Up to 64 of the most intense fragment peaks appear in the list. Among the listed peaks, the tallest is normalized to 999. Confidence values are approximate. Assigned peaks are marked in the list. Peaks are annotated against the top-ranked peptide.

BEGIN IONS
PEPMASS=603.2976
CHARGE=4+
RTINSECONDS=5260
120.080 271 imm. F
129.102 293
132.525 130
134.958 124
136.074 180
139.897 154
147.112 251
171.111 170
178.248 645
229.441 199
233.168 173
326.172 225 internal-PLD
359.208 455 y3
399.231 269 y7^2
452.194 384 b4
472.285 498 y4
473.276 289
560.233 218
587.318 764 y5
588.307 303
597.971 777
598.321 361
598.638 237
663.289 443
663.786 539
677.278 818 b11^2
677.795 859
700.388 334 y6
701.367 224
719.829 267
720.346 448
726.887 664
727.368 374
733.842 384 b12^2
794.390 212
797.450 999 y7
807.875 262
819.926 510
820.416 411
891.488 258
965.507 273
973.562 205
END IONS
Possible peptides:
#1 DAHQFLHDHDHIFPLDLPSR: 0.90
Modified residues: none
Elemental formula: C109H156N32O31
Calculated mass: 2409.1614 Da
Bond coverage: 8 of 19
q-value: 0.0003
Stretches of unproven order: D1-Q4, F5-H11, P18-R20

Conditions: Experimental condition: organism: Saccharomyces cerevisiae. The proteins underwent trypsin digestion. Ions fragmented via HCD.